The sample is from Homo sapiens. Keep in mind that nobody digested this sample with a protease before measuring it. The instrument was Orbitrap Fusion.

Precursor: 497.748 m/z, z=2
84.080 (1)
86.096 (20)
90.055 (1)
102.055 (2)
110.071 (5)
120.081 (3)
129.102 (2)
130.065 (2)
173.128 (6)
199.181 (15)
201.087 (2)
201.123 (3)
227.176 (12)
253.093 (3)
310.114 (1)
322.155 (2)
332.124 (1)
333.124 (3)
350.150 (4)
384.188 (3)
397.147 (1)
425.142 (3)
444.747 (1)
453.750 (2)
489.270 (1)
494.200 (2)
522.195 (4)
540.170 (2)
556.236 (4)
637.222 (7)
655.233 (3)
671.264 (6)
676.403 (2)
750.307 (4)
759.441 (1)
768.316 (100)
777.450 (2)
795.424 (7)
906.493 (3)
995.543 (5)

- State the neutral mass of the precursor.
  Evaluating 2 × (m/z − 1.00728) gives 993.481 Da.

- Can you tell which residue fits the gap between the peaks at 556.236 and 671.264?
  Here the gap is 115.028, a match for aspartate (D) with its residue mass of 115.027.

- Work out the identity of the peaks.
  - 384.188: y3
- 556.236: y5
- 671.264: y6
- 768.316: y7
- 227.176: b2
- 750.307: y7-18
- 199.181: a2
- 253.093: internal-DH
- 310.114: internal-GDH
- 425.142: internal-DGDH
- 522.195: internal-PDGDH
- 637.222: internal-PDGDHD
- 86.096: Imm-L/I
- 110.071: Imm-H

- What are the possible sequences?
  ILPDGDHDL, probability 99%
Probably co-isolated: SLAKIYTEA, charge 2, m/z 498.28; its peaks: y1 90.055, b2 201.123, b6 676.403, b7 777.450, y7 795.424, b8 906.493